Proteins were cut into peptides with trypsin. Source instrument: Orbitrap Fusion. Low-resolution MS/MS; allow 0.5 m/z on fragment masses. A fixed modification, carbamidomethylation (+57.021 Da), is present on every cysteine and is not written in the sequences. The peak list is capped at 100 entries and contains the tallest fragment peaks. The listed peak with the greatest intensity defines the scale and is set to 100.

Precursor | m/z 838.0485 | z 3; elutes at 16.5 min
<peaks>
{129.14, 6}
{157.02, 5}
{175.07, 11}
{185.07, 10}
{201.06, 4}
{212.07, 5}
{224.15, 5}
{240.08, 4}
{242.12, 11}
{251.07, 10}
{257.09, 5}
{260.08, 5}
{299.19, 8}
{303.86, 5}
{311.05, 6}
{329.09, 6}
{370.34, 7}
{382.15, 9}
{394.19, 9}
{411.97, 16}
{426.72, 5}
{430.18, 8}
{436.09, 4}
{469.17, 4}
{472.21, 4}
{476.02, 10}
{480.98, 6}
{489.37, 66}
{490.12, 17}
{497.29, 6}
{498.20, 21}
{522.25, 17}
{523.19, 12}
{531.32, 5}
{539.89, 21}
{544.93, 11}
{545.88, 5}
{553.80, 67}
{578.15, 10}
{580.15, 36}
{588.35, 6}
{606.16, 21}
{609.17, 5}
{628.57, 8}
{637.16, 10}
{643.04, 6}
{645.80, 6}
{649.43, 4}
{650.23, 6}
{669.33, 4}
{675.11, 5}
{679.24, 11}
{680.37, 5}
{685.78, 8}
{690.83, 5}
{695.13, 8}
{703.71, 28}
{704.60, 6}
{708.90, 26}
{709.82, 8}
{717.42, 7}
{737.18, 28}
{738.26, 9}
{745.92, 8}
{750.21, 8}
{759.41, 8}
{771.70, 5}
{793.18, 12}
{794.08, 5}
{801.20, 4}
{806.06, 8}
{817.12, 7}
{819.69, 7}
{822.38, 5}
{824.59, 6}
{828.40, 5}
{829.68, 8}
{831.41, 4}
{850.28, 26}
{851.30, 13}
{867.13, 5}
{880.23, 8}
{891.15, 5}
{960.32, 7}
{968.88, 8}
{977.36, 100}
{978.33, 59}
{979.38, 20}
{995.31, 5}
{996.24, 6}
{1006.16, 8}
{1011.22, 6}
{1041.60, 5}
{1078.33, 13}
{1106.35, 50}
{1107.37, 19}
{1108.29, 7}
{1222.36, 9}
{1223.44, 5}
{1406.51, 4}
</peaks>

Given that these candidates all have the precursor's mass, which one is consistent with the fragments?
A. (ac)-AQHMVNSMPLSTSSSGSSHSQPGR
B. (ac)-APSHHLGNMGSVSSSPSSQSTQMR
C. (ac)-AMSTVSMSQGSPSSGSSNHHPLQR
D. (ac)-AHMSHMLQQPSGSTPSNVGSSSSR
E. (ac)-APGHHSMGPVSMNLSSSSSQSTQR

The peptide is (ac)-AHMSHMLQQPSGSTPSNVGSSSSR (D). Ion matches (b and y): 7 for A, 8 for B, 6 for C, 28 for D and 6 for E.

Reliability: 0.99
Annotated peaks: y1-H2O 157.02; y1 175.07; b2 251.07; b3 382.15; y4 436.09; b4 469.17; y10(2+) 489.37; b8(2+) 490.12; y5 523.19; y11(2+) 539.89; b15(3+) or b9-H2O(2+) 544.93; b9(2+) 553.80; a5 578.15; y6 580.15; b5 606.16; b11(2+) 645.80; y7 679.24; y7 isotope 680.37; y15(2+) 703.71; b13-H2O(2+) 708.90; b6 737.18; b6 isotope 738.26; b14-H2O(2+) or y16-NH3(2+) 759.41; y8 793.18; y8 isotope 794.08; b7 850.28; b7 isotope 851.30; y9 880.23; y10 977.36; b19(2+) 995.31; y11 1078.33; b9 1106.35; b9 isotope 1107.37; y13 1222.36; y13 isotope 1223.44; y15 1406.51